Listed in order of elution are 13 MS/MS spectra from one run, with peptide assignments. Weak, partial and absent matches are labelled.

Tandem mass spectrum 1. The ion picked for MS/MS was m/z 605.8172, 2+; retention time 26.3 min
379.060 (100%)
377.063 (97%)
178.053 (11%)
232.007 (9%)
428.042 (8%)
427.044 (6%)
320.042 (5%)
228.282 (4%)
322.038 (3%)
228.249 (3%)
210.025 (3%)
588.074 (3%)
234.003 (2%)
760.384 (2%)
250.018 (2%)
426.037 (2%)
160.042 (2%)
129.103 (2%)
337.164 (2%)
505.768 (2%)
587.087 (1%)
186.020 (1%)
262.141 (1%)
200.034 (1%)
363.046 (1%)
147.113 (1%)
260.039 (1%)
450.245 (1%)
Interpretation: AQHLAQDAIDK as its M+1 isotope, fairly high
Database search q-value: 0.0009
Peak labels: 760.384 y7, 129.103 y1-H2O, 337.164 b3, 505.768 y9++, 262.141 y2, 147.113 y1, 450.245 b4

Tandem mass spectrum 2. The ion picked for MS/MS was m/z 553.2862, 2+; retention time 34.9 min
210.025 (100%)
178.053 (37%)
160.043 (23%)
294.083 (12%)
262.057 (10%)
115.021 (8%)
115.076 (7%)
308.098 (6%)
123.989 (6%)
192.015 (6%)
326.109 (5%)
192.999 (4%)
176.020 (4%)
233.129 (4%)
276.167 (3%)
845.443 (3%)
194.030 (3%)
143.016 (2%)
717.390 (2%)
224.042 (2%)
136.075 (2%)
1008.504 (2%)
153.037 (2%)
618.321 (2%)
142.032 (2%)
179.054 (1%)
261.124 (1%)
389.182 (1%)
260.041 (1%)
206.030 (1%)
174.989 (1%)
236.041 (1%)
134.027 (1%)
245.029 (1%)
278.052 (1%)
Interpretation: PYQVVQDTR, medium
Peak labels: 233.129 a2, 276.167 y2, 845.443 y7, 717.390 y6, 136.075 imm Y, 1008.504 y8, 618.321 y5, 261.124 b2, 389.182 b3

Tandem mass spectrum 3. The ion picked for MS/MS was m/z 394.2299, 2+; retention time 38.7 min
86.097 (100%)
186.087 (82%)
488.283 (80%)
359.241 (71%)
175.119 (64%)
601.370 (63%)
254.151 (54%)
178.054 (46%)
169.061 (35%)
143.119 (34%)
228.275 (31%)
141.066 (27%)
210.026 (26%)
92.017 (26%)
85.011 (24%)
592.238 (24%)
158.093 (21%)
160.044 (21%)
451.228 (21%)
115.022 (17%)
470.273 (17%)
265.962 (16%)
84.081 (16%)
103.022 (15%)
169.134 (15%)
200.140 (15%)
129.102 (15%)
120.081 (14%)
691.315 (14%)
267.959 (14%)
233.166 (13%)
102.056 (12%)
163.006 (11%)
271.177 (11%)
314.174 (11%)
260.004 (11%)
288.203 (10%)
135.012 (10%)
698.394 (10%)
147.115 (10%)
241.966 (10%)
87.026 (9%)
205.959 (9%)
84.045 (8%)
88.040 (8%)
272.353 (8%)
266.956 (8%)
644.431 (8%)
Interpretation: ANIEALR as its M+1 isotope, high
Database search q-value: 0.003
Peak labels: 86.097 imm L/I, 186.087 b2, 488.283 y4, 359.241 y3, 175.119 y1, 601.370 y5, 169.061 b2-NH3, 158.093 a2, 470.273 y4-H2O, 102.056 imm E, 271.177 a3, 314.174 IEA internal, 288.203 y2, 84.045 imm E-H2O

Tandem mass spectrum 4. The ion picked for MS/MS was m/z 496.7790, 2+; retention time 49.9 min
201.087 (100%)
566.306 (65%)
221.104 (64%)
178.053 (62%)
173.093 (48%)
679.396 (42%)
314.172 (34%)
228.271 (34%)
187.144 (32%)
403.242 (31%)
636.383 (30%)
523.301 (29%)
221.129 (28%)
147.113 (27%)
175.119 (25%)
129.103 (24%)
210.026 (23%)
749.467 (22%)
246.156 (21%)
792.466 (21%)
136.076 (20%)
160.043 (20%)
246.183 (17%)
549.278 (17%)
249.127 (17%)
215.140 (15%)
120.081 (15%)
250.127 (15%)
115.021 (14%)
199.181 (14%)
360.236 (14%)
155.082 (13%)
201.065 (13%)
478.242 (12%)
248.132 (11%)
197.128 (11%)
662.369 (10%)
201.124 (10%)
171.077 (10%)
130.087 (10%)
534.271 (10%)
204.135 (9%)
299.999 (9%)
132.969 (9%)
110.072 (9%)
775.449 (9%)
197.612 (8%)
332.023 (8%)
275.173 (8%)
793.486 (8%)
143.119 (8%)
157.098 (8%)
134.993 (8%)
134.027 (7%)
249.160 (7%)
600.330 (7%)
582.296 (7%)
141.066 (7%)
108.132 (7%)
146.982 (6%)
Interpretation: AELLYGK[+43.0058]R, fairly high
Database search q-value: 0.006
Peak labels: 201.087 b2, 566.306 y4, 173.093 a2, 679.396 y5, 314.172 b3, 403.242 y3, 175.119 y1, 136.076 imm Y, 549.278 y4-NH3, 662.369 y5-NH3, 775.449 y6-NH3

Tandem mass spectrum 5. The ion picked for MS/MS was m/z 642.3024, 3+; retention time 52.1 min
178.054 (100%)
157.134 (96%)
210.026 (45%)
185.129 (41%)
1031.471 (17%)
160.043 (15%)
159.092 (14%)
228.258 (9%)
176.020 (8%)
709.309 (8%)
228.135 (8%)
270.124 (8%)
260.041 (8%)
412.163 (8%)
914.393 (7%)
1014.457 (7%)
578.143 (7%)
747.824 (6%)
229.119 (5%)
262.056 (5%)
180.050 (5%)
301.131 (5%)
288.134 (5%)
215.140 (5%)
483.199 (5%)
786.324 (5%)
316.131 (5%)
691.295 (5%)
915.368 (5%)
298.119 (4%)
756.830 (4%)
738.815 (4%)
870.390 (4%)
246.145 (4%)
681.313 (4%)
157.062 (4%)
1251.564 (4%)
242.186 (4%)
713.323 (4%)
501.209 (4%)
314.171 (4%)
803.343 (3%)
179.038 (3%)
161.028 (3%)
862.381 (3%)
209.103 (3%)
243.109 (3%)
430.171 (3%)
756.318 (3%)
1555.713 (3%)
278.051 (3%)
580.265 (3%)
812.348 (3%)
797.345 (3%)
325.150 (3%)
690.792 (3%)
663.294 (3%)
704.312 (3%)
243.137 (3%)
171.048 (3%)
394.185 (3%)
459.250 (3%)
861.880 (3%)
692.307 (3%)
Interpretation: ALEWNAAHPSKDDENQV as its M+1 isotope, medium
Peak labels: 157.134 a2, 185.129 b2, 1031.471 y9, 159.092 imm W, 228.135 y2-H2O, 412.163 EWN-H2O internal, 229.119 y2-NH3, 870.390 y15++, 246.145 y2, 501.209 EWNA internal, 314.171 b3, 862.381 y15-NH3++ isotope, 430.171 EWN internal, 797.345 y14-NH3++, 704.312 y13-NH3++, 394.185 NAAH internal, 861.880 y15-NH3++

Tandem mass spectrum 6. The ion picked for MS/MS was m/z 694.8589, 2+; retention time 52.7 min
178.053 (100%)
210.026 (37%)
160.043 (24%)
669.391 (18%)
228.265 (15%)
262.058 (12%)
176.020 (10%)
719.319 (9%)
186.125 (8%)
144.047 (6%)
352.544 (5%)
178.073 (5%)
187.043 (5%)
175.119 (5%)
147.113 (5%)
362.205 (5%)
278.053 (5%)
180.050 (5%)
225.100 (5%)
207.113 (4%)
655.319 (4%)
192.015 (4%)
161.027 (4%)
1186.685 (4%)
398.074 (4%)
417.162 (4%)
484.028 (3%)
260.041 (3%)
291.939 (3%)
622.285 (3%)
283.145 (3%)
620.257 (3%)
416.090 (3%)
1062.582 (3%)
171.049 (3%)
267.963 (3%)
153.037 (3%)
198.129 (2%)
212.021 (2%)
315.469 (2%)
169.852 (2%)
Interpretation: HSTM[+15.9949]FVPPLSQK as its M+1 isotope, medium
Peak labels: 669.391 y6, 719.319 b6, 147.113 y1, 362.205 y3, 225.100 b2, 655.319 b6-CH4SO, 620.257 b5, 1062.582 y9

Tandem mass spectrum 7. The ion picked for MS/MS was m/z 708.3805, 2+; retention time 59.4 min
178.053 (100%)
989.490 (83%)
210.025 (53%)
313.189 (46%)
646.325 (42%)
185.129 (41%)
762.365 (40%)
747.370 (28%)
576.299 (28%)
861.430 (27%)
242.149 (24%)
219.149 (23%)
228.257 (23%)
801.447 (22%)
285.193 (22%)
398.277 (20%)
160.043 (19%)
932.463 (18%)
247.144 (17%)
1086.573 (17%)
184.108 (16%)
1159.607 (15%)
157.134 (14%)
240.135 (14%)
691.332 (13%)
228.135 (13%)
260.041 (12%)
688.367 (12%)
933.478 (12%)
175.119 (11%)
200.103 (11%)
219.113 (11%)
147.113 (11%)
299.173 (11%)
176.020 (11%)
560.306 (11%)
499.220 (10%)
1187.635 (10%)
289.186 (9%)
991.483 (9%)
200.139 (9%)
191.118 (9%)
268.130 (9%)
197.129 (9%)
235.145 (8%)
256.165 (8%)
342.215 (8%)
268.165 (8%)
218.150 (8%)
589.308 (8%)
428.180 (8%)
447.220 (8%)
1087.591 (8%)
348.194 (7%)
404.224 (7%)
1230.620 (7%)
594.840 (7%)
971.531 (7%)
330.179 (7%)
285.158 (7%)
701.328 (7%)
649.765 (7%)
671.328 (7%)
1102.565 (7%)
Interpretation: LAAGIGAVADGTEAAK as its M+1 isotope, high
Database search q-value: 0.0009
Peak labels: 989.490 y11, 313.189 b4, 185.129 b2, 762.365 y8, 576.299 y6, 861.430 y9, 242.149 AGI internal, 285.193 a4, 932.463 y10, 1159.607 y13, 157.134 a2, 691.332 y7, 228.135 GIG internal, 200.103 AAG internal, 147.113 y1, 299.173 AGIG internal, 289.186 y3, 200.139 y2-H2O, 256.165 b3, 218.150 y2, 1230.620 y14, 1102.565 y12

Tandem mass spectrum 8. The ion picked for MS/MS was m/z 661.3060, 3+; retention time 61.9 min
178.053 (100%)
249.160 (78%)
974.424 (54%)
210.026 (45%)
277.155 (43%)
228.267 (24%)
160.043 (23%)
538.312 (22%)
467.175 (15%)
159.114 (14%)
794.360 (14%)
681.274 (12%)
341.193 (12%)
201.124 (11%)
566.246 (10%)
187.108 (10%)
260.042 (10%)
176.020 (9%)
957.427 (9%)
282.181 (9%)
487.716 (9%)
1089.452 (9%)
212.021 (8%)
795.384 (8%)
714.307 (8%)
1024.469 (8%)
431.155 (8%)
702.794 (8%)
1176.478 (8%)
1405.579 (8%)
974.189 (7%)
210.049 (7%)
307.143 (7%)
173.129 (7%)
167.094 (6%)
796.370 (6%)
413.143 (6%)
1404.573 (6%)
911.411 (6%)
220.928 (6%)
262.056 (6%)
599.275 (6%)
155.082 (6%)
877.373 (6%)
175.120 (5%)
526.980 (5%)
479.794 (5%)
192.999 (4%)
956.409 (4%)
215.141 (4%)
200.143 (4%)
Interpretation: RPGGLGPC[+57.0215]DNYLDVC[+57.0215]C[+57.0215]K as its M+1 isotope, fairly high
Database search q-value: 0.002
Peak labels: 538.312 b6, 467.175 y3, 794.360 y6, 681.274 y5, 566.246 y4, 957.427 y7, 1024.469 b10, 307.143 y2

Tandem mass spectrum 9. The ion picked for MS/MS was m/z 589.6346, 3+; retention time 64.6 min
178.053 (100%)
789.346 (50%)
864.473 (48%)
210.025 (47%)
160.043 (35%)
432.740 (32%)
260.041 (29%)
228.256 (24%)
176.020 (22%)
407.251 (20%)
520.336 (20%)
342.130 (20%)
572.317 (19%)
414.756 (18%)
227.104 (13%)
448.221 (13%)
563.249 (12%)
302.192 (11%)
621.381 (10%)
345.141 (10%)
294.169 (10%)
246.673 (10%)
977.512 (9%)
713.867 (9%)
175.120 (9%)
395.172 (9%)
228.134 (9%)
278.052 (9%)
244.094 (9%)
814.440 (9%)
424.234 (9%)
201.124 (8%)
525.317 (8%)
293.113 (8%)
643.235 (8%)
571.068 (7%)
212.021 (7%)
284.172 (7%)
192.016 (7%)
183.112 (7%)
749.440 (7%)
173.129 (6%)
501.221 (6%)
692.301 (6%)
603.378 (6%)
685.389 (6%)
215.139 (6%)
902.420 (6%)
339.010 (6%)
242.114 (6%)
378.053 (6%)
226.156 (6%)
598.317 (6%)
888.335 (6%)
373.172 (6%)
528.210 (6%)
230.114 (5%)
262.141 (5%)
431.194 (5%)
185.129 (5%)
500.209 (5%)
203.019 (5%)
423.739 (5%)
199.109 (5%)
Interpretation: RHLLTQDLPEDWDK as its M+1 isotope, high
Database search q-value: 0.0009
Peak labels: 789.346 y6, 864.473 b7, 432.740 b7++, 407.251 b3, 520.336 b4, 342.130 PED internal, 448.221 y3, 563.249 y4, 302.192 b5-H2O++, 621.381 b5, 345.141 TQD internal, 294.169 b2, 395.172 y6++, 643.235 PEDWD internal, 749.440 b6, 692.301 y5, 603.378 b5-H2O, 902.420 y7, 528.210 PEDW internal, 262.141 y2, 431.194 y3-NH3, 423.739 b7-H2O++

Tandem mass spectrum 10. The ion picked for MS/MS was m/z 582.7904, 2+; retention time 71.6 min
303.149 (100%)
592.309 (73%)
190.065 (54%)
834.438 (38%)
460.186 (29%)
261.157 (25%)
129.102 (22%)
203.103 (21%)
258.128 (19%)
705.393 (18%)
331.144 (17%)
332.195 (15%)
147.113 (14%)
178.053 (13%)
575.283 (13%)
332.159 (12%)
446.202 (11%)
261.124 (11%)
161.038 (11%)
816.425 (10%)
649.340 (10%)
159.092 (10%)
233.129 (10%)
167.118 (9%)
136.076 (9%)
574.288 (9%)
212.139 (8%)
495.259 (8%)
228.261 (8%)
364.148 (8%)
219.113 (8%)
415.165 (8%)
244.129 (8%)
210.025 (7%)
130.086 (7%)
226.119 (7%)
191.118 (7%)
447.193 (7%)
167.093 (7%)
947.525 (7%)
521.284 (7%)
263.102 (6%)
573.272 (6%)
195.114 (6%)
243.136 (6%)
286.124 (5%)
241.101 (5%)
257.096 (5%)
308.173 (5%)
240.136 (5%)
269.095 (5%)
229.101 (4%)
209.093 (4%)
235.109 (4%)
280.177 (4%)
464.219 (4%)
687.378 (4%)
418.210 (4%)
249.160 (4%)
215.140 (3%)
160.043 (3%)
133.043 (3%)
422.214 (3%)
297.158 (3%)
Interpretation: [+57.0215]-C[+57.0215]IELPYANK, medium
Peak labels: 303.149 a2, 592.309 y5, 190.065 a1, 834.438 y7, 460.186 b3, 261.157 y2, 129.102 y1-H2O, 705.393 y6, 331.144 b2, 332.195 y3, 147.113 y1, 575.283 y5-NH3, 332.159 PYA internal, 446.202 PYAN internal, 261.124 PY internal, 816.425 y7-H2O, 233.129 PY-CO internal, 136.076 imm Y, 495.259 y4, 244.129 y2-NH3, 130.086 y1-NH3, 947.525 y8, 573.272 b4, 243.136 IE internal, 235.109 YA internal, 215.140 IE-CO internal, 133.043 imm C(cam)

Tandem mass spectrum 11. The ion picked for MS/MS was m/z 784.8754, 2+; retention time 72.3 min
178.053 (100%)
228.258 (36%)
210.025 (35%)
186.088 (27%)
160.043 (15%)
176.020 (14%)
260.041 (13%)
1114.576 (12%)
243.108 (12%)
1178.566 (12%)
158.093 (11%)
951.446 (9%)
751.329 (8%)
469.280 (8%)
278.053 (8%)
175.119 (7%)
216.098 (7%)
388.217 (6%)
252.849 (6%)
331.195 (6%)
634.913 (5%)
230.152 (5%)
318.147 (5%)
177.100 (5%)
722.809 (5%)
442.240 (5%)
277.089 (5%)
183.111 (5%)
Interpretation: NAGFGGLSLSM[+15.9949]EGPSK as its M+1 isotope, fairly high
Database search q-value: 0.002
Peak labels: 186.088 b2, 1114.576 y12-CH4SO, 243.108 b3, 1178.566 y12, 158.093 a2, 951.446 y9, 751.329 y7, 388.217 y4, 331.195 y3

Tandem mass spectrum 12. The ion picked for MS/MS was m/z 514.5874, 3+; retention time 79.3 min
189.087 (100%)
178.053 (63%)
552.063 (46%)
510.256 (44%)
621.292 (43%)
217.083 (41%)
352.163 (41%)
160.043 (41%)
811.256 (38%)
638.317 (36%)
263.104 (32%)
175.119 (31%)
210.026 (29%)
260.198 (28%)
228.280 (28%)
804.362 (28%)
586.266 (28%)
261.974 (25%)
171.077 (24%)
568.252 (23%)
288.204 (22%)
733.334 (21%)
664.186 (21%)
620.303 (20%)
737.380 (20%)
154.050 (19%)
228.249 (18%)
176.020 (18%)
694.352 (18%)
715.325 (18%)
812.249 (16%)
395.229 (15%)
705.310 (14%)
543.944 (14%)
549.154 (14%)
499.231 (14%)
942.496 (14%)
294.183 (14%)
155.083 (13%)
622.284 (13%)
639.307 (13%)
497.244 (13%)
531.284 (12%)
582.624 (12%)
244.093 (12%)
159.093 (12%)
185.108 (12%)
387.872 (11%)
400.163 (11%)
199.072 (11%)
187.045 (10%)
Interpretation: VDHFSFAVQDTFK as its M+1 isotope, high
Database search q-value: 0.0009
Peak labels: 510.256 y4, 621.292 y5-NH3, 352.163 b3, 638.317 y5, 804.362 b7, 586.266 b5, 568.252 b5-H2O, 733.334 b6, 620.303 y5-H2O, 737.380 y6, 715.325 b6-H2O, 395.229 y3, 499.231 b4, 294.183 y2, 400.163 DHF internal

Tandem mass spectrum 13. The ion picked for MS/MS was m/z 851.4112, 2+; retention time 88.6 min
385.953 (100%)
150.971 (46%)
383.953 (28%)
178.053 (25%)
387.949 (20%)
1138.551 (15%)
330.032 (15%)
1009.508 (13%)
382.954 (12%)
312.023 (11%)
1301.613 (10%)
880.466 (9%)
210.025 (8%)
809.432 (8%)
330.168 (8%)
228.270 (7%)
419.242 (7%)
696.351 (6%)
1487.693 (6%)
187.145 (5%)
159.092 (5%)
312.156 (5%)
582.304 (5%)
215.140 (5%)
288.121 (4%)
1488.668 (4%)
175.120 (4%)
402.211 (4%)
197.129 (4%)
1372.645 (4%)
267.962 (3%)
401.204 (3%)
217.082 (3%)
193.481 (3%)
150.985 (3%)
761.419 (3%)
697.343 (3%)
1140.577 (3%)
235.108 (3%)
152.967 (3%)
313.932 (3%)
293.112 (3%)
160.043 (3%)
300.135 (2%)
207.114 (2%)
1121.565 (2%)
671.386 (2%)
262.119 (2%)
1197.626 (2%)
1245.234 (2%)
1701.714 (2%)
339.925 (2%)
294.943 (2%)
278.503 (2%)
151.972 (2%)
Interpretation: LTDAYEEAINYPFR, high
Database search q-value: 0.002
Peak labels: 1138.551 y9, 1009.508 y8, 1301.613 y10, 880.466 y7, 809.432 y6, 330.168 b3, 419.242 y3, 696.351 y5, 1487.693 y12, 187.145 a2, 312.156 b3-H2O, 582.304 y4, 215.140 b2, 288.121 TDA internal, 175.120 y1, 402.211 y3-NH3, 197.129 b2-H2O, 1372.645 y11, 401.204 b4

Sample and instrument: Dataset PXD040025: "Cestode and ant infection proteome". Derived from Temnothorax nylanderi. The digesting enzyme was trypsin. Recorded with HCD fragmentation (instrument: Q Exactive HF).